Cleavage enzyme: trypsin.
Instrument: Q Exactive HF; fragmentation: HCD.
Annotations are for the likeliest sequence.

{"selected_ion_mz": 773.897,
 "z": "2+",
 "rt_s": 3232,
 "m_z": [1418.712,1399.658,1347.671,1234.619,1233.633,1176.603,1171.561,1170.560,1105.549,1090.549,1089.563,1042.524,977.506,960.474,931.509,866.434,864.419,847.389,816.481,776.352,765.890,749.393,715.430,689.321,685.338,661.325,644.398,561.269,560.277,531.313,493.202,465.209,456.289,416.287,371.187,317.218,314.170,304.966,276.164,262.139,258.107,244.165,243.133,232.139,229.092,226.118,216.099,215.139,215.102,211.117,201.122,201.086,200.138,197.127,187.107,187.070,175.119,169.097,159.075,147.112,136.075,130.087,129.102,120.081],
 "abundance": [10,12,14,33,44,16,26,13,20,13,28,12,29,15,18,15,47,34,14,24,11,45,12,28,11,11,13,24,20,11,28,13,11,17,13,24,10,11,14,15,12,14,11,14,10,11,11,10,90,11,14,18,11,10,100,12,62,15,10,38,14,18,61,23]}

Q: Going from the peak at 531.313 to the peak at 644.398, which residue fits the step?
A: The gap amounts to 113.085; the matching residue is leucine or isoleucine (L/I) at residue mass 113.084.

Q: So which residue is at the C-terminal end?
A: K (lysine).

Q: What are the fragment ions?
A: {"y1-18": 129.102, "y1-17": 130.087, "y1": 147.112, "a2": 187.107, "b2": 215.102, "b3": 314.170, "y3": 317.218, "b4": 371.187, "y4": 416.287, "y5": 531.313, "y6": 644.398, "y7": 715.430, "y8": 816.481, "y9": 931.509, "y11": 1089.563, "y12": 1176.603, "y13": 1233.633}

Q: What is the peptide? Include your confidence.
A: DVVGSGTDTALDVAVK (confidence 99%)

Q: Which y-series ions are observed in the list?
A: y1, y3, y4, y5, y6, y7, y8, y9, y11, y12 and y13.

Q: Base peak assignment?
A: For m/z 187.107, the assignment is a2: the first 2 residues (DV), charge 1+, minus CO.